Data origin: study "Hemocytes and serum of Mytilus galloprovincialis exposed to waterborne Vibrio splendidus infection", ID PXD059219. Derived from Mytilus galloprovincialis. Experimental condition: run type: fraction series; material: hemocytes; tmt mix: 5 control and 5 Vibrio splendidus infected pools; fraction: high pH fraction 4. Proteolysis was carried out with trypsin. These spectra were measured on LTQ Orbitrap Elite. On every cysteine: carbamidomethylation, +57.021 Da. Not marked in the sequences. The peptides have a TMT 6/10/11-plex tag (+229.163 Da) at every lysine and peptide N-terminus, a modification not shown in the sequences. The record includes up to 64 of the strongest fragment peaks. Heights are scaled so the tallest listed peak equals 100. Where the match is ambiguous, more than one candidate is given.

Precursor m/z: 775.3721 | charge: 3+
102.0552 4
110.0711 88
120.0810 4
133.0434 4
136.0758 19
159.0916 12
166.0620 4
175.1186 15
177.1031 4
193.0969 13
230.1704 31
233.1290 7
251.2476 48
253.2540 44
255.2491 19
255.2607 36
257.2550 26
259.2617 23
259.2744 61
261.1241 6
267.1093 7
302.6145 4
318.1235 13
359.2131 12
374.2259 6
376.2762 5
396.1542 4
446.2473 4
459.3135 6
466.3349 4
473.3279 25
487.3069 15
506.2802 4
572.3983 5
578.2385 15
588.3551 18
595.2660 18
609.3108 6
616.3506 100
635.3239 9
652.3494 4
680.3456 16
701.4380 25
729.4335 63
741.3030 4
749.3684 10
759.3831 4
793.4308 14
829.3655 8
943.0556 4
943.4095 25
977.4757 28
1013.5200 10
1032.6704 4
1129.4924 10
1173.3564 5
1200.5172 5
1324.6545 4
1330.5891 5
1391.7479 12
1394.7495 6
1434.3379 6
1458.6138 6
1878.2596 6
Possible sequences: {"GSLEIHEEAWNAYPYCR": "firm"}
Modifications: only the fixed ones
Chemical formula: C101[13C]4H151N26[15N]O31S
Calculated monoisotopic mass: 2323.0895 Da
Mass error: +2.2 ppm
Cleavages seen: 11 of 16
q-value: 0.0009
Organism: Mytilus galloprovincialis
Precursor neutral mass: 2323.094 Da
Order not shown by the fragments: G1-S2, A12-Y13, P14-C16
Peak annotations: y1 (175.1186), y4 (595.2660), y6 (829.3655), y7 (943.4095), y8 (1129.4924), y9 (1200.5172), y11 (1458.6138), b2 (374.2259), b3 (487.3069), b4 (616.3506), b5 (729.4335), y2-NH3 (318.1235), y4-NH3 (578.2385), y5-NH3 (741.3030), a3 (459.3135), a4 (588.3551), a5 (701.4380), internal-YP-CO (233.1290), internal-YP (261.1241), internal-HE (267.1093), internal-HEE (396.1542), Imm-E (102.0552), Imm-H (110.0711), Imm-C(cam) (133.0434), Imm-Y (136.0758), Imm-W (159.0916), intact tag (230.1704)
Apparently also in the isolation window: EFENIDVPK (2+, m/z 774.94): y1 (376.2762), y2 (473.3279), b2 (506.2802), y3 (572.3983), b3 (635.3239), b4 (749.3684), b6 (977.4757)